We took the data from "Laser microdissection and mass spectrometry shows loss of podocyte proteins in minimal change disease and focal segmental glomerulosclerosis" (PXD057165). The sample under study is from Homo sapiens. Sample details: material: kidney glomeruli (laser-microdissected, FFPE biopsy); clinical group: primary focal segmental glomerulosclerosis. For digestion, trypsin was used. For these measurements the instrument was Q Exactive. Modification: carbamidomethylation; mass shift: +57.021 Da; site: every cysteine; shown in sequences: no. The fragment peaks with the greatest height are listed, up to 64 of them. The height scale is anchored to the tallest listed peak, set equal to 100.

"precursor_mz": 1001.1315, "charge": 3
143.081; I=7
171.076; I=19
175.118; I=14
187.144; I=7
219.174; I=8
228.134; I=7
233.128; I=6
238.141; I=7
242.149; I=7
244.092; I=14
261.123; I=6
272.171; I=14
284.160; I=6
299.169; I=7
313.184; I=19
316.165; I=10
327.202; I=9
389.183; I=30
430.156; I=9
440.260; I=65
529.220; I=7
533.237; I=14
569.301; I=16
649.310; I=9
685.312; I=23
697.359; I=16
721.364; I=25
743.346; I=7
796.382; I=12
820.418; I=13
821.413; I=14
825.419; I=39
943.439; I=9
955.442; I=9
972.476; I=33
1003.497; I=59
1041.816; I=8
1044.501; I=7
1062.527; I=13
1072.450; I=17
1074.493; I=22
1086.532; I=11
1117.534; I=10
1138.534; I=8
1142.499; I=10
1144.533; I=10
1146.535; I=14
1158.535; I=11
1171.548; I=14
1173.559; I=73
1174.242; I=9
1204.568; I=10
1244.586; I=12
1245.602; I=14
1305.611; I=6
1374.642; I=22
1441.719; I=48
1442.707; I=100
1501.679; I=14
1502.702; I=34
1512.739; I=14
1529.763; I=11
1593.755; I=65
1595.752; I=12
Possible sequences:
1. DQGEVGVEEEPFALGAEASNFQQEPAPR: 99%
Modifications: none | Formula: C129H193N35O48 | Calculated monoisotopic mass: 3000.3737 Da | Bond coverage: 16 of 27 | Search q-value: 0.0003 | Protein match: Synaptopodin (SYNPO, Q8N3V7) | Protein positions: 654-681 | Precursor neutral mass: 3000.373 Da | Residues whose order the peaks leave open: D1-Q2, G3-E4, G6-V7, P11-L14, G15-E17, P25-A26
Explained peaks:
143.081; I=7 unknown
171.076; I=19 unknown
175.118; I=14 y(1)
187.144; I=7 unknown
219.174; I=8 unknown
228.134; I=7 unknown
233.128; I=6 unknown
238.141; I=7 unknown
242.149; I=7 internal-ALG
244.092; I=14 b(2)
261.123; I=6 unknown
272.171; I=14 y(2)
284.160; I=6 unknown
299.169; I=7 unknown
313.184; I=19 internal-ALGA
316.165; I=10 internal-PFA
327.202; I=9 unknown
389.183; I=30 unknown
430.156; I=9 b(4)
440.260; I=65 y(4)
529.220; I=7 b(5)
533.237; I=14 internal-FQQE
569.301; I=16 y(5)
649.310; I=9 unknown
685.312; I=23 b(7)
697.359; I=16 y(6)
721.364; I=25 unknown
743.346; I=7 unknown
796.382; I=12 unknown
820.418; I=13 unknown
821.413; I=14 unknown
825.419; I=39 y(7)
943.439; I=9 unknown
955.442; I=9 unknown
972.476; I=33 y(8)
1003.497; I=59 unknown
1041.816; I=8 unknown
1044.501; I=7 unknown
1062.527; I=13 unknown
1072.450; I=17 b(10)
1074.493; I=22 unknown
1086.532; I=11 y(9)
1117.534; I=10 unknown
1138.534; I=8 unknown
1142.499; I=10 unknown
1144.533; I=10 unknown
1146.535; I=14 unknown
1158.535; I=11 unknown
1171.548; I=14 unknown
1173.559; I=73 y(10)
1174.242; I=9 unknown
1204.568; I=10 unknown
1244.586; I=12 y(11)
1245.602; I=14 unknown
1305.611; I=6 unknown
1374.642; I=22 unknown
1441.719; I=48 unknown
1442.707; I=100 unknown
1501.679; I=14 y(14)
1502.702; I=34 unknown
1512.739; I=14 unknown
1529.763; I=11 unknown
1593.755; I=65 unknown
1595.752; I=12 unknown